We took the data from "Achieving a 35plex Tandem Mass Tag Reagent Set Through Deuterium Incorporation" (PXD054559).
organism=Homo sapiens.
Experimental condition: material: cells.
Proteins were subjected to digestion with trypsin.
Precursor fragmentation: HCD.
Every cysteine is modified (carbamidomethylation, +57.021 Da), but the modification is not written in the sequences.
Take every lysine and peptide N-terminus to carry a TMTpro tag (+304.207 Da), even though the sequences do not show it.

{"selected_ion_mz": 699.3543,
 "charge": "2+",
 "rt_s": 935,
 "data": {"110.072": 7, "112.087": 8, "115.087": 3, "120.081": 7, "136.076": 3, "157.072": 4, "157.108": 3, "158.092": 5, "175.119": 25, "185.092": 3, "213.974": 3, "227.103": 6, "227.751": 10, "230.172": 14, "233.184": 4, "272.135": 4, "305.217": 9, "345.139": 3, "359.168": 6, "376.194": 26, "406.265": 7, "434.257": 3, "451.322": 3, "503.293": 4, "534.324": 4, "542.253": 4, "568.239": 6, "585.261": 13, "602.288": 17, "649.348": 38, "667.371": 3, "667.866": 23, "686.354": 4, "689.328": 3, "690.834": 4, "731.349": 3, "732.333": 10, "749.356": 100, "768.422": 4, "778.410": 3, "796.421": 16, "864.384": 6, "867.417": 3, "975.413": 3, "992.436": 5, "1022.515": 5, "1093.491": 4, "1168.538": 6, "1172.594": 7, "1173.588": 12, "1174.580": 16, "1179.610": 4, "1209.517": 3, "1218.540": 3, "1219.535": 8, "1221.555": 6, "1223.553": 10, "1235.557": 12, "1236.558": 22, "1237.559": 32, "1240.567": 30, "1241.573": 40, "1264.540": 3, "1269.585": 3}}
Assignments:
mz,ion
175.119,y1+ +R
376.194,y3+ +SN
602.288,y5+ +PE
749.356,y6+ +F
864.384,y7+ +D
992.436,y8+ +Q
406.265,b1+ +T
534.324,b2+ +Q
649.348,b3+ +D
796.421,b4+ +F
1022.515,b6+ +PE
157.108,y1-H2O+
158.092,y1-NH3+
272.135,y2-NH3+
359.168,y3-NH3+
585.261,y5-NH3+
731.349,y6-H2O+
732.333,y6-NH3+
975.413,y8-NH3+
778.410,b4-H2O+
768.422,a4+
690.834,precursor-NH3++
227.103,int. PE
112.087,R-NH3 immonium
120.081,F immonium
305.217,tag ion
Top candidate: TQDFPESNR
Confidence in the match: 99%
Not ruled out: none
Modified residues: only the fixed ones
Theoretical neutral mass: 1396.6907 Da
Error: +2.4 ppm
Backbone bonds with an ion: 6 of 8
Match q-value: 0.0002
Measured neutral mass: 1396.694 Da
Stretches of unproven order: P5-E6, S7-N8